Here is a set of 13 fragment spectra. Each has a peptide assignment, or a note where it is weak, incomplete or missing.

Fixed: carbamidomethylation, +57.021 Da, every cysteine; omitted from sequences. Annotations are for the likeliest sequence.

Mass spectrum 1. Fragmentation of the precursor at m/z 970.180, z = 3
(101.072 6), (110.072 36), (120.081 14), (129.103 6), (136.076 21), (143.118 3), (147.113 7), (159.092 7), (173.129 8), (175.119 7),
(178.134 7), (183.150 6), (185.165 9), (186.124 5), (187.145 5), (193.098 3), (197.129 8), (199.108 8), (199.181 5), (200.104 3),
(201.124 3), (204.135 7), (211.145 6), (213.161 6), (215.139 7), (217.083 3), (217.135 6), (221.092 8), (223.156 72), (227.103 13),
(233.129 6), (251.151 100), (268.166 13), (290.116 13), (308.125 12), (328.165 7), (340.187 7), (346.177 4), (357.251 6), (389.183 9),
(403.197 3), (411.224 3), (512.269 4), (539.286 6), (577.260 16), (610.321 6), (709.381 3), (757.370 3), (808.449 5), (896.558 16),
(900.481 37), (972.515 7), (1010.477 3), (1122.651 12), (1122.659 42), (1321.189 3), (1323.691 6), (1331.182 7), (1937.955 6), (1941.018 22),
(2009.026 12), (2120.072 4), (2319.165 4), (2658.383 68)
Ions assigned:
  147.113 y1 +K
  204.135 y2 +G
  577.260 y6
  900.481 y9 +PLI
  2658.383 y26
  251.151 b2 +HL
  129.103 y1-H2O
  186.124 y2-H2O
  1321.189 y26-NH3^2+
  223.156 a2
  173.129 internal VT-CO
  183.150 internal LP-CO
  199.108 internal PE-CO
  200.104 internal AQ
  201.124 internal VT
  211.145 internal LP
  227.103 internal PE
  340.187 internal LPE
  411.224 internal PELA
  539.286 internal PELAQ
  610.321 internal PELAQA
  101.072 Imm-Q
  110.072 Imm-H
Peptide candidates:
* HLPELAQAVVDQDAVTHLAPLIGSNDGK: highly likely
Matched intensity: 55%; Bonds covered: 5 of 27; From protein: Sperm-associated antigen 6 (TB927.1.2670, Q4GYV5); Measured neutral mass: 2907.518 Da

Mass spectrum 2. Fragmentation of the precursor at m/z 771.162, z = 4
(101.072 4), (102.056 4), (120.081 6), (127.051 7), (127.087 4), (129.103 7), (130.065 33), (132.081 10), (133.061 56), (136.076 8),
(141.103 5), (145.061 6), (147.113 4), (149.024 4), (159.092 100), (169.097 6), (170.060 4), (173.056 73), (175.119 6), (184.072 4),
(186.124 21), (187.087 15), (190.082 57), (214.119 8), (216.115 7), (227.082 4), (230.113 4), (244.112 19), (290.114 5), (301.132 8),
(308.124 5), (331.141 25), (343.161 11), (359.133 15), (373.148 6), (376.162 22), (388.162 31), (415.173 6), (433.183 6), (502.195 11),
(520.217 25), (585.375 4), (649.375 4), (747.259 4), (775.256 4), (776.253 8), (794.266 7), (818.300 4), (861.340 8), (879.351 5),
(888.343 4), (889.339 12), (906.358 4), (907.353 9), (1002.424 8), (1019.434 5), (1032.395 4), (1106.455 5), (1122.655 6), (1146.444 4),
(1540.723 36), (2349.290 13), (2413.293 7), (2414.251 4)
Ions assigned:
  175.119 y1 +R
  649.375 y5
  2413.293 y21
  214.119 b2 +NV
  585.375 y5-CH4SO
  2349.290 y21-CH4SO
  186.124 a2
  101.072 Imm-Q
  102.056 Imm-E
Peptide candidates:
* NVNEVIGPALIGRDELKQEELDTLM[Oxidation]LR: about even
Measured neutral mass: 3080.619 Da

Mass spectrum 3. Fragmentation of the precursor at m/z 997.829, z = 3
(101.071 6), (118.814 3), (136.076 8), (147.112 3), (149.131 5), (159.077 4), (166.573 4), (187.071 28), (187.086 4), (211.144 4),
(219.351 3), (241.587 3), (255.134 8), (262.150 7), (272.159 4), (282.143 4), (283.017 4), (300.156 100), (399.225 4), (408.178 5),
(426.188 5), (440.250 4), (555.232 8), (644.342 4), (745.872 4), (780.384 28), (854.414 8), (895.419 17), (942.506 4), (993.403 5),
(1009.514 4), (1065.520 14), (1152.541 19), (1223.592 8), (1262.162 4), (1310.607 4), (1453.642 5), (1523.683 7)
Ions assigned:
  262.150 y2 +SR
  780.384 y6
  895.419 y7 +D
  1065.520 y9 +GL
  1152.541 y10 +S
  1223.592 y11 +A
  1523.683 y14 +AND
  187.071 b2 +DA
  300.156 b3 +L
  399.225 b4 +V
  282.143 b3-H2O
  159.077 a2
  272.159 a3
  211.144 internal PL
  440.250 internal PLTQ
  644.342 internal PLTQGF
  101.071 Imm-Q
Peptide candidates:
* DALVPLTQGFQGIQANDASGLDFEEISR: highly likely
Matched intensity: 72%; Bonds covered: 10 of 27; From protein: Cofilin/actin depolymerizing factor, putative (Tb03.5L5.210, Q580V7); Measured neutral mass: 2990.465 Da

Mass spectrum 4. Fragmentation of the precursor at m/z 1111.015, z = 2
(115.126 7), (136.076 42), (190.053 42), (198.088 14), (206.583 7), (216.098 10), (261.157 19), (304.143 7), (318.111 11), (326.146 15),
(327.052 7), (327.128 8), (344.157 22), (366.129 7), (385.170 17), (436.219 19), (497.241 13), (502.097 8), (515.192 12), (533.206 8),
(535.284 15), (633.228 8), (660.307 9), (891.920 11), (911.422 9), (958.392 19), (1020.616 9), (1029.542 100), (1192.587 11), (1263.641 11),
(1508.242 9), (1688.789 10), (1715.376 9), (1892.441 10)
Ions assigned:
  261.157 y2 +NK
  1029.542 y9
  1192.587 y10 +Y
  1263.641 y11 +A
  190.053 b1 +[Acetyl]-M[Oxidation]
  318.111 b2 +Q
  533.206 b4 +SQ
  958.392 b8
  515.192 b4-H2O
  198.088 internal QS-H2O
  216.098 internal QS
  326.146 internal QSQ-H2O
  327.128 internal PDN
  344.157 internal QSQ
  136.076 Imm-Y
Peptide candidates:
* [Acetyl]-M[Oxidation]QSQPDNVAYPMELQAVNK: highly likely
Matched intensity: 64%; Bonds covered: 7 of 18; Measured neutral mass: 2220.015 Da

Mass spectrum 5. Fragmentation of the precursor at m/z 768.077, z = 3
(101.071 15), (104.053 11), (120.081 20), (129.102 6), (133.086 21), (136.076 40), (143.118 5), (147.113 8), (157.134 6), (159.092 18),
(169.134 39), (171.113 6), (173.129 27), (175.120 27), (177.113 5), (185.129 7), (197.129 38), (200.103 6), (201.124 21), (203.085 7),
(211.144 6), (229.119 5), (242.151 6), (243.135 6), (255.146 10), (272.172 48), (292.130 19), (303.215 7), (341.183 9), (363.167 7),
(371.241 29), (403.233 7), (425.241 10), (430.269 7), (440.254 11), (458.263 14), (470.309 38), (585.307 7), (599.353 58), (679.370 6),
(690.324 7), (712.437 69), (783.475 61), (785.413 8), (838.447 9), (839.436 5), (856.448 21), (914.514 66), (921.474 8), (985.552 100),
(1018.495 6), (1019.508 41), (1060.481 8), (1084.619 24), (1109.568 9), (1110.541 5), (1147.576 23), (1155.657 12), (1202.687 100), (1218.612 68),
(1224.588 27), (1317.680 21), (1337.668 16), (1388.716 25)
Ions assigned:
  175.120 y1 +R
  272.172 y2 +P
  371.241 y3 +V
  470.309 y4 +V
  599.353 y5 +E
  712.437 y6 +L
  783.475 y7 +A
  914.514 y8 +M
  985.552 y9 +A
  1084.619 y10 +V
  1155.657 y11 +A
  201.124 b2 +SI
  458.263 b5 +TGV
  785.413 b8 +QQA
  856.448 b9 +A
  1019.508 b10 +Y
  1147.576 b11 +Q
  1218.612 b12 +A
  1317.680 b13 +V
  1388.716 b14 +A
  255.146 y2-NH3
  341.183 b4-H2O
  440.254 b5-H2O
  838.447 b9-H2O
  173.129 a2
  430.269 a5
  143.118 internal AV-CO
  157.134 internal AL-CO
  169.134 internal VP-CO
  171.113 internal AV
  185.129 internal AL
  197.129 internal VP
  200.103 internal QA
  203.085 internal AM
  229.119 internal EV
  242.151 internal AVA
  243.135 internal LE
  292.130 internal YQ
  363.167 internal AYQ
  425.241 internal EVVP
  101.071 Imm-Q
  104.053 Imm-M
  136.076 Imm-Y
Peptide candidates:
* SITGVQQAAYQAVAMALEVVPR: almost certain
Matched intensity: 78%; Bonds covered: 16 of 21; From protein: T-complex protein 1 subunit gamma (Tb08.28L1.90, Q57YZ8); Measured neutral mass: 2301.209 Da

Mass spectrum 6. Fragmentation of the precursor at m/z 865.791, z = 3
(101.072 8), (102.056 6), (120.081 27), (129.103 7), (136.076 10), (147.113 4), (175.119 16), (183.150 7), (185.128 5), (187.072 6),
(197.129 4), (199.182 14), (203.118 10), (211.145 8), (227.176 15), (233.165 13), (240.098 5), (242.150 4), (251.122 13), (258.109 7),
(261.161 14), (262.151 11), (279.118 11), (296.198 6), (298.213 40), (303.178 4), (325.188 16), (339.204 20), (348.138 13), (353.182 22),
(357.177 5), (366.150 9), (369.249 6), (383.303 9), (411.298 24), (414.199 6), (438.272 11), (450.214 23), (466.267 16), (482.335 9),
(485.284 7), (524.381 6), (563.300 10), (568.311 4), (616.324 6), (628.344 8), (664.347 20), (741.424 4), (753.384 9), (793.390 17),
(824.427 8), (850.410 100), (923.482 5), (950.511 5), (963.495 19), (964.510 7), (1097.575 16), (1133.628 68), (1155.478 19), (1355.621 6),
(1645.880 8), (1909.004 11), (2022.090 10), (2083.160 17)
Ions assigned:
  175.119 y1 +R
  485.284 y5
  616.324 y6 +M
  753.384 y7 +H
  824.427 y8 +A
  923.482 y9 +V
  1133.628 y11 +PI
  1645.880 y16
  2083.160 y20
  279.118 b2 +FM
  366.150 b3 +S
  348.138 b3-H2O
  251.122 a2
  339.204 internal PLQ
  357.177 internal VQE
  414.199 internal GVQE
  438.272 internal PLQV
  101.072 Imm-Q
  102.056 Imm-E
  120.081 Imm-F
Peptide candidates:
* FMSFPLQVGVQEVPIVAHMGPVGR: highly likely
Matched intensity: 32%; Bonds covered: 11 of 23; From protein: Uncharacterized protein (30M24.175, Q586S4); Measured neutral mass: 2594.351 Da

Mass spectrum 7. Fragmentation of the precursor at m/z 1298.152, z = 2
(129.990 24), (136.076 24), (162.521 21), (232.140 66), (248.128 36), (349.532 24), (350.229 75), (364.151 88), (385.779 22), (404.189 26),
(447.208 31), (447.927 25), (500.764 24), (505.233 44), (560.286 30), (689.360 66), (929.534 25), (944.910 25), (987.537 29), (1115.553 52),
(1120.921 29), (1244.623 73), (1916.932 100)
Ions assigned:
  232.140 y2 +GR
  404.189 y4 +GD
  505.233 y5 +T
  689.360 y7 +AL
  1244.623 y13
  364.151 internal YEA
  447.208 internal PMAF
  560.286 internal PMAFL
  136.076 Imm-Y
Peptide candidates:
* LMYEAAPMAFLIEQAGGLALTGDGR: highly likely
Matched intensity: 47%; Bonds covered: 5 of 24; From protein: fructose-bisphosphatase (Tb09.211.0540, Q38EA4); Measured neutral mass: 2594.289 Da

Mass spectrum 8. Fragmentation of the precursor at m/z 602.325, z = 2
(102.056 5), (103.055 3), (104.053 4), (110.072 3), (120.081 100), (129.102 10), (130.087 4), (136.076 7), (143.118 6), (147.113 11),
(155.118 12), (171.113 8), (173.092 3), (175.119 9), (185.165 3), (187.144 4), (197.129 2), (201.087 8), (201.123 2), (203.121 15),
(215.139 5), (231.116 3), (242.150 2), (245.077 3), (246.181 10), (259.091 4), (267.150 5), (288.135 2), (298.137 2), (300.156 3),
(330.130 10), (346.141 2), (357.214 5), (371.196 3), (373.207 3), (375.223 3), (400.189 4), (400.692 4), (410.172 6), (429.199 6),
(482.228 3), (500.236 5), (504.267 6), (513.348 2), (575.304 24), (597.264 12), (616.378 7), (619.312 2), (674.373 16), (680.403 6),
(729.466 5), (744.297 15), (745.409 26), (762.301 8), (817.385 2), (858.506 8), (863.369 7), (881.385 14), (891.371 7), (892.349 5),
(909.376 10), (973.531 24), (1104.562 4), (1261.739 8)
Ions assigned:
  175.119 y1 +R
  616.378 y5
  729.466 y6 +L
  858.506 y7 +E
  973.531 y8 +D
  1104.562 y9 +M
  231.116 b2 +VM
  346.141 b3 +D
  203.121 a2
  102.056 Imm-E
  104.053 Imm-M
Peptide candidates:
* VMDELTNLLR: almost certain
Matched intensity: 16%; Bonds covered: 6 of 9; From protein: Branch point binding protein, putative (Tb10.6k15.1000, Q38A35); Measured neutral mass: 1202.635 Da

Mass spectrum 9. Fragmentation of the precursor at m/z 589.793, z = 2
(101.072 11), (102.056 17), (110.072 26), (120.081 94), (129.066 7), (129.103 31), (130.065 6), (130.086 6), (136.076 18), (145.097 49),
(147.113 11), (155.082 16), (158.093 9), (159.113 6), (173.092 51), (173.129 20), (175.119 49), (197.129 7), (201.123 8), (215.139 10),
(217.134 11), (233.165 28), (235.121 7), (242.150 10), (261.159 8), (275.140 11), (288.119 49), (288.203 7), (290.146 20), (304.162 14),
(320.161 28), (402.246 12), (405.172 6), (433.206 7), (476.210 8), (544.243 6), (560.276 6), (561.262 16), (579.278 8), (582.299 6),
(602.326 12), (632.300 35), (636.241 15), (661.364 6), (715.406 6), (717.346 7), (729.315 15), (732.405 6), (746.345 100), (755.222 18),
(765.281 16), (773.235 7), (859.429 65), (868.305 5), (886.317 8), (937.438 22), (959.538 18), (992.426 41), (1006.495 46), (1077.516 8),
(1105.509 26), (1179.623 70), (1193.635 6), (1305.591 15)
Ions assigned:
  175.119 y1 +R
  304.162 y2 +E
  433.206 y3 +E
  561.262 y4 +Q
  632.300 y5 +A
  746.345 y6 +N
  859.429 y7 +L
  1006.495 y8 +F
  173.092 b2 +TA
  320.161 b3 +F
  158.093 y1-NH3
  729.315 y6-NH3
  155.082 b2-H2O
  145.097 a2
  233.165 internal FL-CO
  261.159 internal FL
  101.072 Imm-Q
  102.056 Imm-E
  120.081 Imm-F
Peptide candidates:
* TAFLNAQEER: almost certain
Matched intensity: 51%; Bonds covered: 8 of 9; From protein: Uncharacterized protein (Tb11.01.4370, Q382S8); Measured neutral mass: 1177.571 Da

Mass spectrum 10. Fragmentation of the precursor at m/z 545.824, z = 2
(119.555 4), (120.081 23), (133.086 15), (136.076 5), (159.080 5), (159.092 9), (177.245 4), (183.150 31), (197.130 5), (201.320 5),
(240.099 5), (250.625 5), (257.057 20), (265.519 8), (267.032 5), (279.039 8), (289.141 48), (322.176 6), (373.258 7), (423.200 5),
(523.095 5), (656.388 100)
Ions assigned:
  373.258 y3 +VVR
  656.388 y5 +PW
  322.176 b3 +[Gln->pyro-Glu]-QIP
  197.130 a2
  159.092 Imm-W
Peptide candidates:
* [Gln->pyro-Glu]-QIPLPWVVR: highly likely
Matched intensity: 39%; Bonds covered: 3 of 8; From protein: Uncharacterized protein (Tb09.211.3940, Q38DB5); Measured neutral mass: 1089.633 Da

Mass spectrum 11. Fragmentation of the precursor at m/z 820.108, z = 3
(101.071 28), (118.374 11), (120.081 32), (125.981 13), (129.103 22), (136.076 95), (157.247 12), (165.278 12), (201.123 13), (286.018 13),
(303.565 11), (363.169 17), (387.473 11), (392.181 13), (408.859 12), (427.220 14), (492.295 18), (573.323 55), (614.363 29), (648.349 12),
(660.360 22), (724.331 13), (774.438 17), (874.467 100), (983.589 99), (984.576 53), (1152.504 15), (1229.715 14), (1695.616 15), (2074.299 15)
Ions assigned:
  573.323 y5
  660.360 y6 +S
  983.589 y9 +PLL
  492.295 y9^2+
  363.169 b3 +YAQ
  129.103 y1-H2O
  427.220 internal PTVE
  101.071 Imm-Q
  136.076 Imm-Y
Peptide candidates:
* YAQLATIQSEIDAAPLLSPTVEK: about even
Measured neutral mass: 2457.302 Da

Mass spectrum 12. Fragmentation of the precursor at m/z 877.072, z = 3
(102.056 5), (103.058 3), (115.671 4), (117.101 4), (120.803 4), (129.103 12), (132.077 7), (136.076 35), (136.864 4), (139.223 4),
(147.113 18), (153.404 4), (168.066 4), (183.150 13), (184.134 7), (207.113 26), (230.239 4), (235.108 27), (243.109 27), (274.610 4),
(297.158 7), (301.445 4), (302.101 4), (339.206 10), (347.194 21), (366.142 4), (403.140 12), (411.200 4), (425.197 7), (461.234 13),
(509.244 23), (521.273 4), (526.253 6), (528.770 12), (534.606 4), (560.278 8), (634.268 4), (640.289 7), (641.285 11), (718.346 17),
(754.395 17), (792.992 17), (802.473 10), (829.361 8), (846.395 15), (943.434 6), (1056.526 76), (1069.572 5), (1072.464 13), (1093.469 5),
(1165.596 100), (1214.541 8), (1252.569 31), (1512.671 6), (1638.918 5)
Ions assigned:
  147.113 y1 +K
  461.234 y4 +EGQ
  718.346 y7 +AAD
  846.395 y8 +Q
  1056.526 y10 +PL
  528.770 y10^2+
  235.108 b2 +YA
  943.434 b10
  1072.464 b11 +E
  129.103 y1-H2O
  829.361 y8-NH3
  207.113 a2
  302.101 internal DEG
  339.206 internal PLQ
  102.056 Imm-E
  136.076 Imm-Y
Peptide candidates:
* YAVGDVSHGGEPSSTEPLQAADEGQK: highly likely
Matched intensity: 41%; Bonds covered: 8 of 25; From protein: Nucleoporin (Tb10.6k15.1530, Q38A83); Measured neutral mass: 2628.194 Da

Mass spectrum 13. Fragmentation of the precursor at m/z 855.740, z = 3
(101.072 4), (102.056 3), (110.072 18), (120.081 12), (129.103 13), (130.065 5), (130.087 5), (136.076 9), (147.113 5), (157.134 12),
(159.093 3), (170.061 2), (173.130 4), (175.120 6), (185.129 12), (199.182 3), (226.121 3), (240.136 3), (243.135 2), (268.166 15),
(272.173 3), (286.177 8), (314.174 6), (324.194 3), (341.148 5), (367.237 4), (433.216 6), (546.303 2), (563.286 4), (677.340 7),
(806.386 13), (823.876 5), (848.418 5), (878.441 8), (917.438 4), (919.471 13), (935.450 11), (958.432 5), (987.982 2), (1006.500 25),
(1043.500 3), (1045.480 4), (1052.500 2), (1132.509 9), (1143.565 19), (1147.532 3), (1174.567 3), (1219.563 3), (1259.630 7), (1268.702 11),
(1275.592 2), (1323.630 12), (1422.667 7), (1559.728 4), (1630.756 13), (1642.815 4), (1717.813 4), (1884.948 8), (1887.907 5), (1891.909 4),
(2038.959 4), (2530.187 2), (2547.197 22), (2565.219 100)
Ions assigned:
  175.120 y1 +R
  433.216 y5
  546.303 y6 +I
  677.340 y7 +M
  806.386 y8 +E
  919.471 y9 +I
  1006.500 y10 +S
  1143.565 y11 +H
  1630.756 y15
  1717.813 y16 +S
  1887.907 y18 +GL
  987.982 y19^2+ +S
  1052.500 y20^2+ +E
  848.418 b8
  935.450 b9 +S
  1147.532 b11 +PD
  1275.592 b12 +Q
  1422.667 b13 +F
  1559.728 b14 +H
  823.876 b15^2+ +S
  563.286 y11-H2O^2+
  1043.500 y20-H2O^2+
  917.438 b9-H2O
  2565.219 parent
  341.148 internal PDQ
  101.072 Imm-Q
  102.056 Imm-E
  110.072 Imm-H
  120.081 Imm-F
Peptide candidates:
* KGFEESGLSPDQFHSIEMIGGGSR: almost certain
Matched intensity: 58%; Bonds covered: 15 of 23; From protein: Heat shock protein, putative (Tb10.389.0880, Q388X2); Measured neutral mass: 2564.198 Da

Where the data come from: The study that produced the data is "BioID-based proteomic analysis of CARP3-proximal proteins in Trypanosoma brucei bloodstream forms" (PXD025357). The material is from Trypanosoma brucei. Protease for the digest: trypsin. Analysis was carried out on Q Exactive. Charge deconvolution was applied to those fragments whose charge was readable.